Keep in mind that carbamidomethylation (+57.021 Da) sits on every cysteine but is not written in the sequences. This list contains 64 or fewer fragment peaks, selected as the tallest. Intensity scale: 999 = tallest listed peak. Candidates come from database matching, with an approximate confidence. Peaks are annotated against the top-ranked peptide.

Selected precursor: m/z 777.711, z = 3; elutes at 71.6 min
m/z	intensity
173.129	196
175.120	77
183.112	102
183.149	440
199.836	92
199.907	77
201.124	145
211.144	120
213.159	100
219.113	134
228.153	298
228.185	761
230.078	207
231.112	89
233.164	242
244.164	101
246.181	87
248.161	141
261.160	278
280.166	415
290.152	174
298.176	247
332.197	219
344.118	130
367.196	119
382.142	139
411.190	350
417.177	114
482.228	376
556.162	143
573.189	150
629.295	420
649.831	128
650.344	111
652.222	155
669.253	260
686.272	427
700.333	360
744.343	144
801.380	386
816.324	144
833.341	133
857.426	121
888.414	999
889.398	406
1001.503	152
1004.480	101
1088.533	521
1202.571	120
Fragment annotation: 888.41 (y8+); 1088.53 (y10+); 183.15 (internal PL-CO); 686.27 (b6+); 629.30 (y5+); 280.17 (internal LSP-H2O); 801.38 (y7+); 482.23 (y4+); 700.33 (y6+); 411.19 (y3+); 261.16 (internal IF); 669.25 (b6-NH3+); 298.18 (internal LSP); 233.16 (internal IF-CO); 230.08 (b2+); 173.13 (internal LS-CO); 290.15 (internal AFA); 1001.50 (y9+); 573.19 (b5+); 201.12 (internal LS); 816.32 (b7-NH3+); 556.16 (b5-NH3+); 248.16 (y2+); 382.14 (internal FAM(diox)); 219.11 (internal AF); 833.34 (b7+); 344.12 (b3+); 649.83 (y12++); 211.14 (internal PL); 183.11 (internal LS-H2O)
Candidate sequences:
- NDNDNIFLSPLSISTAFAM(diox)TK 0.90
PTMs: dioxidation on M19
Chemical formula: C101H159N25O36S
Calculated monoisotopic mass: 2330.1100 Da
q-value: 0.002
Source protein: Antithrombin-III (SERPINC1, P01008)
Residues: 103-123
Protein's organism: Homo sapiens
Neutral mass: 2330.111 Da

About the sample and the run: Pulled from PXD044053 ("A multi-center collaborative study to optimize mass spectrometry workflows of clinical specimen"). The sample derives from Homo sapiens. The proteins were cleaved with trypsin. MS/MS fragmentation: HCD.